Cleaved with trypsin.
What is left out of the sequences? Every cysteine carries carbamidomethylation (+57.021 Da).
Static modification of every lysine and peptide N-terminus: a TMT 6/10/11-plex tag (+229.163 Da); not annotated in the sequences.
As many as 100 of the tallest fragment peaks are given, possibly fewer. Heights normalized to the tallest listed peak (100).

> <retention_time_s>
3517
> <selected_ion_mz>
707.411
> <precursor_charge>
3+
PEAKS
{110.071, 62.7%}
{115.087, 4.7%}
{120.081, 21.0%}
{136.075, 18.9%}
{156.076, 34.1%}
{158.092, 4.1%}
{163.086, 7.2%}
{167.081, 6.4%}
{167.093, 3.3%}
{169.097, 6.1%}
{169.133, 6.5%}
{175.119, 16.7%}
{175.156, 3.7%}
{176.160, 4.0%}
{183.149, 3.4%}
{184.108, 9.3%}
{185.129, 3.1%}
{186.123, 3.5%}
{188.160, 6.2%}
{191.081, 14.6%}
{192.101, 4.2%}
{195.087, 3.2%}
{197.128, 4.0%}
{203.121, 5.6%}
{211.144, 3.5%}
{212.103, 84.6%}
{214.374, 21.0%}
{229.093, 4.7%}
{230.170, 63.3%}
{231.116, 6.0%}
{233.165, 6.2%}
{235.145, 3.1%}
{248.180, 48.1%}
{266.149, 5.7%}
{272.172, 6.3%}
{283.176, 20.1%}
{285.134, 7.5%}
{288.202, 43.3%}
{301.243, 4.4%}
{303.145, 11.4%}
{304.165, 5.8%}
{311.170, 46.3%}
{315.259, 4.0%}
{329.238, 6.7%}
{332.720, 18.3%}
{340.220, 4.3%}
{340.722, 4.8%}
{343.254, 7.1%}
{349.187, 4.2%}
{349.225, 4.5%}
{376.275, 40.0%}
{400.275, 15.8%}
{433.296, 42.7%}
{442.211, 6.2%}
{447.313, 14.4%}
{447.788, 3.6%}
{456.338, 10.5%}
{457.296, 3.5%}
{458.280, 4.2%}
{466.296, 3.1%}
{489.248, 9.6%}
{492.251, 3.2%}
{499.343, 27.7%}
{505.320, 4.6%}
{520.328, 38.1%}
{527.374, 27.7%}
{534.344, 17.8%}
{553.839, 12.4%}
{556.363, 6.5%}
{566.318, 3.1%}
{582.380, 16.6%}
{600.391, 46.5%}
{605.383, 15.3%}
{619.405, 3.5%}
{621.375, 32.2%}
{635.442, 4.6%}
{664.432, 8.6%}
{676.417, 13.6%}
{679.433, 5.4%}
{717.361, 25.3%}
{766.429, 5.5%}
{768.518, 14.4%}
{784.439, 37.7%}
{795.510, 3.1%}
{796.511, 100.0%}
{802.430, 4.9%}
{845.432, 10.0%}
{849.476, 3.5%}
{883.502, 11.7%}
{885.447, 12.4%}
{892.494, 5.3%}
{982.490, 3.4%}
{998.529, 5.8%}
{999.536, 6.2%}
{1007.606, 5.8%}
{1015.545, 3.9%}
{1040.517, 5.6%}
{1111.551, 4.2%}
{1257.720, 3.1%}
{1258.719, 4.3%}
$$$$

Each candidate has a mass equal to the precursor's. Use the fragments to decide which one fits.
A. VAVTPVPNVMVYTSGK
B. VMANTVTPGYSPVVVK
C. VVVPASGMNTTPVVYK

(A)

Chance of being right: 0.99
Interpreted peaks: {"b6": 796.511, "whole tag": 230.170, "b4": 600.391, "int(VPN)": 311.170, "y2": 433.296, "y1": 376.275, "y3": 520.328, "y5": 784.439, "y4": 621.375, "b3": 499.343, "immonium Y": 136.075, "b4-18": 582.380, "b2": 400.275, "a6": 768.518, "y6": 883.502, "b1": 329.238, "int(PNVM)": 442.211, "b8": 1007.606, "y5-18": 766.429, "b5-18": 679.433, "y13-18^2": 802.430, "a1": 301.243}